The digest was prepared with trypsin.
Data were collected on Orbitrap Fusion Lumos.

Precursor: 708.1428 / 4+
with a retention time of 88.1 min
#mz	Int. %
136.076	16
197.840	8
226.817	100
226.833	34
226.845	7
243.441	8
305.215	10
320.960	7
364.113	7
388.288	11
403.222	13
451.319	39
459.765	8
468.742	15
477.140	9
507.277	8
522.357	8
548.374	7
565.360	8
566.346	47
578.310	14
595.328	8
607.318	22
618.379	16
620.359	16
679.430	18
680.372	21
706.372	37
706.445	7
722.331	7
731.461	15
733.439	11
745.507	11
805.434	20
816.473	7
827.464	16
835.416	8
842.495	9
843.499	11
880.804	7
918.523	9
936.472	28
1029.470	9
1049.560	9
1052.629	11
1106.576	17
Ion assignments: 451.319 y1, 566.346 y2, 679.430 y3, 842.495 y4, 1052.629 y6, 578.310 b3, 706.372 b4, 805.434 b5, 936.472 b6, 1049.560 b7, 136.076 Imm-Y, 305.215 tag ion
Candidate sequences:
  (tmtpro)-SGEQVMLVTNETLAPLYLDK(tmtpro) - 0.99
Error: -2.5 ppm
Bonds covered: 10 of 19